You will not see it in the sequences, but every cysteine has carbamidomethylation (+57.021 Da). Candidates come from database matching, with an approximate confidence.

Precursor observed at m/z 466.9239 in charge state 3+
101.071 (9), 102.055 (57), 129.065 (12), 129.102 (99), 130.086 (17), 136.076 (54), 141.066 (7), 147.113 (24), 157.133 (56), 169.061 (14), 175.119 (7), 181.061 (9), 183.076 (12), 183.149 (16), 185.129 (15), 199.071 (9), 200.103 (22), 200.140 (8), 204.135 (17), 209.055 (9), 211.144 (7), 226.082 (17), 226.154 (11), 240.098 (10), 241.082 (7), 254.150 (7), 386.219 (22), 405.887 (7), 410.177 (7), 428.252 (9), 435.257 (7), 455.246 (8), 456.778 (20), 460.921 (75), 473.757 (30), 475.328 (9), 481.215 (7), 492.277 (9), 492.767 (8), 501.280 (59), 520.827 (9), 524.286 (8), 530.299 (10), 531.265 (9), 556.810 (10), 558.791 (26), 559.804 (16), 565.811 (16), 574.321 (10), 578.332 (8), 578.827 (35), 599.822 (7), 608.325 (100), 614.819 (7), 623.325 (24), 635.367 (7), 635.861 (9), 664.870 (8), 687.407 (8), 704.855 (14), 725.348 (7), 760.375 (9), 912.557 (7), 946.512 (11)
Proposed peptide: ENDKPKLEQIGK (99%)
Formula: C60H103N17O21 | Calculated monoisotopic mass: 1397.7514 Da | Bond coverage: 8 of 11
Fragment annotation:
147.113: y1
204.135: y2
574.321: y5
687.407: y6
912.557: y8
456.778: y8(2+)
520.827: y9(2+)
578.332: y10(2+)
635.367: y11(2+)
129.102: y1-18
130.086: y1-17
428.252: y4-17
226.082: b2-18
102.055: a1
460.921: prec-18(3+)
101.071: imm Q

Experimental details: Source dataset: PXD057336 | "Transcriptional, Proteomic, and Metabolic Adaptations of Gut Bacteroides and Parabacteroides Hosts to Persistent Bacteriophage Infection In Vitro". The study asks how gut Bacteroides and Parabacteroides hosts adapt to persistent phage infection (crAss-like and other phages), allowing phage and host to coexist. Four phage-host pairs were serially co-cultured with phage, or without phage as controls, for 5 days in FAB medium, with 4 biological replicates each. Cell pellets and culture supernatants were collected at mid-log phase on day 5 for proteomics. Proteolysis: trypsin. Acquisition details: instrument Orbitrap Exploris 480, fragmentation HCD.